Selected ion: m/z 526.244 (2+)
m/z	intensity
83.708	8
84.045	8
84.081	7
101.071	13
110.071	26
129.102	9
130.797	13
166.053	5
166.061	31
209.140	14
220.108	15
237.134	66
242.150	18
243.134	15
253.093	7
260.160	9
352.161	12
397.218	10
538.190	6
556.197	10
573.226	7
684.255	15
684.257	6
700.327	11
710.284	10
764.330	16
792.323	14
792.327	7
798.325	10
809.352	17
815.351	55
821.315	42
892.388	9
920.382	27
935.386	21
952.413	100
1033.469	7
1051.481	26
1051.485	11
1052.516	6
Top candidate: VHDSESHQL
Certainty: 99%
Elemental formula: C43H66N14O17; Share of listed intensity explained: 67%; Neutral mass: 1050.473 Da; Stretches of unproven order: S4-S6
Peak annotations:
83.708	8	?
84.045	8	imm. E-H2O
84.081	7	?
101.071	13	imm. Q
110.071	26	imm. H
129.102	9	?
130.797	13	?
166.053	5	?
166.061	31	?
209.140	14	a2+
220.108	15	?
237.134	66	b2+
242.150	18	y2-H2O+
243.134	15	y2-NH3+
253.093	7	int(HD)
260.160	9	y2+
352.161	12	b3+
397.218	10	y3+
538.190	6	?
556.197	10	?
573.226	7	?
684.255	15	?
684.257	6	?
700.327	11	y6+
710.284	10	?
764.330	16	a7+
792.323	14	?
792.327	7	b7+
798.325	10	y7-NH3+
809.352	17	?
815.351	55	y7+
821.315	42	?
892.388	9	a8+
920.382	27	b8+
935.386	21	y8-NH3+
952.413	100	y8+
1033.469	7	?
1051.481	26	prec+
1051.485	11	?
1052.516	6	?

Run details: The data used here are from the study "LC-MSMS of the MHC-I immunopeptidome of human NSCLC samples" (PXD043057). The analysed material came from Homo sapiens. Sample details: material: lung tumor tissue; clinical group: non-small cell lung carcinoma; extract: MHC class I immunoprecipitation (W6/32), eluted peptides. Data were acquired on peptides that had not been treated with a protease. Spectrometer: orbitrap.